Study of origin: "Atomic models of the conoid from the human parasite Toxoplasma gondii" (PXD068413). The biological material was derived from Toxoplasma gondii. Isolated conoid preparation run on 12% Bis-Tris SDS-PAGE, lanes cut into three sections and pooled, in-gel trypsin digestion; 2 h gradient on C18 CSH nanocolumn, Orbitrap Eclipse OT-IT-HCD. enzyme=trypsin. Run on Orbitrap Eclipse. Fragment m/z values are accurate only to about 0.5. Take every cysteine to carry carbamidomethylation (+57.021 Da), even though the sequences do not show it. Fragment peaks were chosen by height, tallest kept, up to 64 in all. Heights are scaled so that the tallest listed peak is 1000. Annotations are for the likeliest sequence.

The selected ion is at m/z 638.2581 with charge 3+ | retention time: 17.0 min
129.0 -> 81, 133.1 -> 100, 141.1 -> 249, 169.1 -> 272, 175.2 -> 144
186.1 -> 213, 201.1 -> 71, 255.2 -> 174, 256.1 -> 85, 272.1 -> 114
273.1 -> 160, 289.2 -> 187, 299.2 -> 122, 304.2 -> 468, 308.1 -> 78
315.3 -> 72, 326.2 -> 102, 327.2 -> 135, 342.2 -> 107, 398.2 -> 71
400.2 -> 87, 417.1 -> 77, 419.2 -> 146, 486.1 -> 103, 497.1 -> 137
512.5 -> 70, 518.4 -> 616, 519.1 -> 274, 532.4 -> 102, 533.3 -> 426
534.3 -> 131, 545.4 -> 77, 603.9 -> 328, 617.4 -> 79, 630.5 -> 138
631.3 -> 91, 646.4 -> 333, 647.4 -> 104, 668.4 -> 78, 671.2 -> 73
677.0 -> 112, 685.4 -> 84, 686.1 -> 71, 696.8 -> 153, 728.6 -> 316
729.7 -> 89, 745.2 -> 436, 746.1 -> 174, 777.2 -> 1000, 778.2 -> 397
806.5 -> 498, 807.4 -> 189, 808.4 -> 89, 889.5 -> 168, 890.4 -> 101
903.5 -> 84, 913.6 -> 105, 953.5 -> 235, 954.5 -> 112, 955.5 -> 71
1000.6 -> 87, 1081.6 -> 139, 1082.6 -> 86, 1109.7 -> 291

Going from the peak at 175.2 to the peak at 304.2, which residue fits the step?
The two peaks differ by 129.0; this matches glutamate (E), residue mass 129.0.

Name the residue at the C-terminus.
Arginine (R)

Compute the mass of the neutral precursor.
1911.752 Da = 3 × (m/z − 1.00728).

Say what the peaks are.
175.2	y_1+ +R
304.2	y_2+ +E
419.2	y_3+ +D
533.3	y_4+ +N
646.4	y_5+ +L
806.5	y_6+ +C
953.5	y_7+ +M(ox)
1081.6	y_8+ +Q
685.4	y_10++ +CQ
186.1	b_2+ +AN
273.1	b_3+ +S
532.4	y_8-H2O++
255.2	b_3-H2O+
326.2	b_4-H2O+
327.2	b_4-NH3+
398.2	b_5-NH3+
545.4	b_10-H2O++
534.3	y_4+ isotope
647.4	y_5+ isotope
807.4	y_6+ isotope
954.5	y_7+ isotope
1082.6	y_8+ isotope

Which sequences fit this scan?
ANSAAECQQM(ox)CLNDER [0.99]

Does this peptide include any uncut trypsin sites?
None.